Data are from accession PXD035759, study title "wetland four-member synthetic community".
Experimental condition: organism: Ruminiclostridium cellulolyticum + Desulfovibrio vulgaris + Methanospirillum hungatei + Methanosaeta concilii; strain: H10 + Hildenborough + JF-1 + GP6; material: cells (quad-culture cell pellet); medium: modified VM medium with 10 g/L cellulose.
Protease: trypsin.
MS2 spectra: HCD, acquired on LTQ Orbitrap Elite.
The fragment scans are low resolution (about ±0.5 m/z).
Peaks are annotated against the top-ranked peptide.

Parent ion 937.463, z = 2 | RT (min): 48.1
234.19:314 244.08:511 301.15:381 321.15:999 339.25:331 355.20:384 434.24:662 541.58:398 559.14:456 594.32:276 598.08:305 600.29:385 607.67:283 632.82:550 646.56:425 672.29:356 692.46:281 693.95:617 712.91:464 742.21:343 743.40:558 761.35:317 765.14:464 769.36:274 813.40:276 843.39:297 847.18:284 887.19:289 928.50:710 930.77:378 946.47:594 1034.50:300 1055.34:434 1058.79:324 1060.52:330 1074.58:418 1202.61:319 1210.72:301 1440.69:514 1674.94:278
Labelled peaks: 234.19 (y2+); 321.15 (y3+); 434.24 (y4+); 946.47 (y8+); 1074.58 (y9+); 1202.61 (y10+); 1674.94 (y14+); 301.15 (b3+); 559.14 (b5+); 672.29 (b6+); 1440.69 (b12+)
Suggested sequence: KATEELQQSFYDISSK (0.99)
Modified residues: none
Elemental formula: C82H128N20O30
Theoretical neutral mass: 1872.9105 Da
Explained intensity: 32%
Backbone bonds with an ion: 9 of 15
From protein: Chaperone protein DnaK (dnaK, B8I305)
Protein positions: 557-572
Measured neutral mass: 1872.911 Da
Residues whose order the peaks leave open: K1-A2, S9-D12, S15-K16